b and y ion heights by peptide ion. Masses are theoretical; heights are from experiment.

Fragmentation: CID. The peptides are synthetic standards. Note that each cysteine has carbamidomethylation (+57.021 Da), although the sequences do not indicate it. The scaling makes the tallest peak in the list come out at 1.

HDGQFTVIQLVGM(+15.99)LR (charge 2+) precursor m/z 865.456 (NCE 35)
253.093/0.13 b2
288.203/0.06 y2
310.115/0.04 b3
393.182/0.02 b7^2+
435.238/0.05 y3
438.173/0.18 b4
473.281/0.01 y8^2+
492.260/0.37 y4
570.296/0.02 b10^2+
573.339/0.02 y10^2+
585.242/0.27 b5
591.328/0.23 y5
648.341/0.05 b12^2+
686.289/0.14 b6
704.412/0.31 y6
721.858/0.02 b13^2+
739.413/0.04 y13^2+
778.401/0.04 b14^2+
785.358/0.43 b7
796.927/0.04 y14^2+
832.471/1.00 y7
898.442/0.38 b8
945.555/0.75 y8
1026.500/0.24 b9
1044.623/0.34 y9
1139.584/0.24 b10
1145.671/0.49 y10
1238.653/0.50 b11
1292.740/0.33 y11
1295.674/0.08 b12
1420.798/0.07 y12
1442.710/0.06 b13
1477.820/0.52 y13
1555.794/0.07 b14
1592.846/0.12 y14

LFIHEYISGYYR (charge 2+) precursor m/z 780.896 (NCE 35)
261.160/0.07 b2
338.182/0.04 y2
374.244/0.01 b3
379.695/0.01 y6^2+
402.208/0.01 b6^2+
458.750/0.01 b7^2+
461.227/0.01 y7^2+
501.246/0.04 y3
502.266/0.01 b8^2+
511.303/0.15 b4
558.267/0.23 y4
594.278/1.00 y9^2+
612.308/0.07 b10^2+
640.345/0.36 b5
645.299/0.51 y5
650.820/0.48 y10^2+
724.354/0.15 y11^2+
758.383/0.40 y6
803.409/0.20 b6
916.493/0.21 b7
921.446/0.86 y7
1003.525/0.08 b8
1050.489/0.84 y8
1060.546/0.03 b9
1187.548/0.41 y9
1223.609/0.06 b10
1300.632/0.07 y10
1386.673/0.03 b11
1447.700/0.01 y11

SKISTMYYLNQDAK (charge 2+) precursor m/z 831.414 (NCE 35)
329.218/0.19 b3
333.177/0.10 y3
406.205/0.01 b7^2+
416.250/0.11 b4
426.217/0.02 y7^2+
461.235/0.08 y4
517.298/0.09 b5
544.278/0.01 b9^2+
573.268/0.02 y9^2+
575.278/0.40 y5
601.300/0.01 b10^2+
648.339/0.31 b6
665.329/0.01 b11^2+
667.308/0.03 y11^2+
688.362/0.46 y6
758.361/0.05 b13^2+
787.898/0.13 y13^2+
811.402/0.31 b7
851.426/0.69 y7
974.465/0.23 b8
1014.489/1.00 y8
1087.549/0.23 b9
1145.530/0.43 y9
1201.592/0.12 b10
1246.577/0.34 y10
1329.651/0.07 b11
1333.609/0.82 y11
1444.678/0.40 b12
1446.693/0.47 y12
1515.715/0.15 b13

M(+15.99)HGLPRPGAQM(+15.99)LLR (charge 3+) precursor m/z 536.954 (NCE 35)
171.565/0.01 b3^2+
175.119/0.03 y1
201.147/0.01 y3^2+
228.107/0.01 b4^2+
285.102/0.12 b2
288.203/0.01 y2
342.123/0.04 b3
354.684/0.02 b6^2+
374.213/0.01 y6^2+
401.287/0.02 y3
403.211/0.01 b7^2+
451.250/0.03 y8^2+
455.207/0.08 b4
467.240/0.02 b9^2+
529.300/0.05 y9^2+
531.269/0.18 b10^2+
548.323/0.01 y4
552.260/0.01 b5
577.827/0.19 y10^2+
604.787/0.02 b11^2+
634.369/0.11 y11^2+
661.329/0.03 b12^2+
662.880/1.00 y12^2+
676.381/0.02 y5
708.361/0.01 b6
717.871/0.03 b13^2+
731.409/0.10 y13^2+
747.418/0.03 y6
804.440/0.01 y7
805.414/0.01 b7
862.435/0.01 b8
901.492/0.02 y8
933.472/0.01 b9
1057.594/0.01 y9
1208.566/0.01 b11

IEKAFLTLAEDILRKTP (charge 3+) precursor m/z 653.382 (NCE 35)
217.118/0.03 y2
243.134/0.08 b2
251.161/0.01 y4^2+
345.213/0.01 y3
364.245/0.03 y6^2+
371.229/0.03 b3
402.237/0.01 b7^2+
421.758/0.03 y7^2+
442.266/0.08 b4
458.779/0.01 b8^2+
486.280/0.02 y8^2+
494.297/0.01 b9^2+
501.314/0.02 y4
521.798/0.03 y9^2+
558.819/0.01 b10^2+
578.340/0.03 y10^2+
589.334/0.04 b5
614.398/0.03 y5
628.864/0.05 y11^2+
685.406/0.08 y12^2+
702.419/0.04 b6
727.482/0.06 y6
729.416/0.01 b13^2+
758.940/0.18 y13^2+
794.459/0.58 y14^2+
803.466/0.02 b7
807.467/0.15 b14^2+
842.509/0.03 y7
858.506/1.00 y15^2+
871.514/0.38 b15^2+
916.550/0.02 b8
922.038/0.25 b16^2+
923.028/0.21 y16^2+
971.552/0.02 y8
987.587/0.01 b9
1042.589/0.03 y9
1116.630/0.01 b10
1155.673/0.01 y10
1231.657/0.02 b11
1256.721/0.01 y11
1344.741/0.01 b12
1369.805/0.01 y12
1457.825/0.01 b13

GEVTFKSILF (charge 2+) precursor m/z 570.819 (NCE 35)
166.086/0.13 y1
187.071/0.07 b2
279.170/0.27 y2
286.140/0.11 b3
304.194/0.01 y5^2+
375.195/0.01 b7^2+
387.187/0.12 b4
392.254/0.01 y3
428.252/0.01 y7^2+
431.737/0.02 b8^2+
477.787/0.20 y8^2+
479.286/0.14 y4
488.279/0.23 b9^2+
534.256/0.10 b5
542.308/0.06 y9^2+
607.381/0.18 y5
662.351/0.05 b6
749.383/0.03 b7
754.450/0.26 y6
855.497/0.44 y7
862.467/0.42 b8
954.566/0.16 y8
975.551/1.00 b9
1083.609/0.01 y9

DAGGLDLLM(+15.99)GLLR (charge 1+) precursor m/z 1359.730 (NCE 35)
401.287/0.01 y3
414.198/0.01 b5
458.309/0.03 y4
529.225/0.01 b6
605.344/0.01 y5
642.309/0.01 b7
718.428/0.01 y6
755.393/0.02 b8
831.512/0.44 y7
902.429/0.01 b9
946.539/0.02 y8
959.450/0.01 b10
1059.623/0.01 y9
1072.534/0.02 b11
1116.645/0.02 y10
1173.666/0.14 y11
1185.618/0.02 b12
1244.703/1.00 y12

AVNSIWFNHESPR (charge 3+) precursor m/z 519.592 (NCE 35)
171.113/0.07 b2
175.119/0.01 y1
272.172/0.01 y2
285.156/0.03 b3
313.156/0.01 y5^2+
359.204/0.01 y3
370.178/0.01 y6^2+
372.188/0.03 b4
443.712/0.05 y7^2+
485.272/0.06 b5
488.246/0.02 y4
536.752/0.42 y8^2+
593.294/0.11 y9^2+
599.786/0.01 b10^2+
625.305/0.01 y5
636.810/0.16 y10^2+
643.302/0.01 b11^2+
671.351/0.01 b6
691.828/0.01 b12^2+
693.831/1.00 y11^2+
739.348/0.01 y6
743.365/0.01 y12^2+
818.420/0.01 b7
886.417/0.01 y7
932.462/0.01 b8
1072.496/0.01 y8